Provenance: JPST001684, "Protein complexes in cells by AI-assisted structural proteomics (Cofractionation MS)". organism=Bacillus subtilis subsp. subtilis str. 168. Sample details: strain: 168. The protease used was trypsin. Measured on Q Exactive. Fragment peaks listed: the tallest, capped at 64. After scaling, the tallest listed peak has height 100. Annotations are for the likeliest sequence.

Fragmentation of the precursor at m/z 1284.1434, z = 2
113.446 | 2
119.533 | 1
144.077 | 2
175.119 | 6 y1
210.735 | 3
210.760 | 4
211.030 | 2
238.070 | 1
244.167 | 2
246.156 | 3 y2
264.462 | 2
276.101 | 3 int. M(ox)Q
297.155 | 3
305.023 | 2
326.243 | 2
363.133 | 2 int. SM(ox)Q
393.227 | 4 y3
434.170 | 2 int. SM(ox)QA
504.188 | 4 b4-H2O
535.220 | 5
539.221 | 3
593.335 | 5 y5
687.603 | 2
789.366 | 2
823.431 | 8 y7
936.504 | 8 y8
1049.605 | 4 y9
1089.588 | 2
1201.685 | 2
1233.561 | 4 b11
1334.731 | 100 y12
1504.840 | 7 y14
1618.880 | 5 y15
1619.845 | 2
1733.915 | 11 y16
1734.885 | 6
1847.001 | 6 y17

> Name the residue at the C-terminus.
Arginine, symbol R.

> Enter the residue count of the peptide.
The peptide is 23 residues long.

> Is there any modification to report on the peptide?
Yes, the peptide bears oxidation on M4.

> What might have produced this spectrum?
WTSM(ox)QAIDNGIPSTIITESLFAR, probability 0.98

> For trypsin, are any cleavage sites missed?
No, none.

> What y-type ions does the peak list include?
y1, y2, y3, y5, y7, y8, y9, y12, y14, y15, y16 and y17.